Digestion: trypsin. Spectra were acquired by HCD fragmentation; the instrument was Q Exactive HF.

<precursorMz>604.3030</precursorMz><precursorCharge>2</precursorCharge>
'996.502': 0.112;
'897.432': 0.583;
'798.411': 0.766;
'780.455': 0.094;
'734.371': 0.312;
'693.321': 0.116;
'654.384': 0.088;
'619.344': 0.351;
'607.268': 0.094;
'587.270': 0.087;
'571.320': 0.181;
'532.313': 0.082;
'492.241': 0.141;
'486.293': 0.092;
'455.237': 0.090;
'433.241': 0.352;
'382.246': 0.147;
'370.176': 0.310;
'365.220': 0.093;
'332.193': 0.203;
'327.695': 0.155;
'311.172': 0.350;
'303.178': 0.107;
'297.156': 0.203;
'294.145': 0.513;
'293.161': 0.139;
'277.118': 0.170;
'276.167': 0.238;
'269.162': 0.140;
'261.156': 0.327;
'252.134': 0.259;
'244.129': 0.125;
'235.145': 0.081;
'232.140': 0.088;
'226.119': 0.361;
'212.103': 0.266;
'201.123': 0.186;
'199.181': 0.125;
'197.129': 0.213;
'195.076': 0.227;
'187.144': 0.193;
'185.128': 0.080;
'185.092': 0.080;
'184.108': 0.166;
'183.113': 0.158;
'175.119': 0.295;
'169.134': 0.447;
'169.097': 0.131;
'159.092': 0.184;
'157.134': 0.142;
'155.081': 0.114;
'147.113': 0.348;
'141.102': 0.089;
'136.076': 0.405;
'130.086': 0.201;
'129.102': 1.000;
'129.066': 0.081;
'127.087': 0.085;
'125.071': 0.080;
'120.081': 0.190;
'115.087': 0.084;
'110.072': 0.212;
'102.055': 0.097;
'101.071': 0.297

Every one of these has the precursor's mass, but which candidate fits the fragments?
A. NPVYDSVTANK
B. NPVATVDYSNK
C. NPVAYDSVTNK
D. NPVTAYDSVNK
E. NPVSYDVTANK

A fits best. Matches among the b and y ions: 11 for A, 6 for B, 6 for C, 6 for D and 9 for E.

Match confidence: 99%
Peak identities: 129.10 y1-H2O; 897.43 y8; 294.15 b3-NH3; 136.08 immonium Y; 433.24 y4; 619.34 y6; 311.17 b3; 147.11 y1; 261.16 y2; 734.37 y7; 212.10 b2; 195.08 b2-NH3; 332.19 y3; 130.09 y1-NH3; 184.11 a2; 293.16 b3-H2O; 244.13 y2-NH3; 996.50 y9; 532.31 y5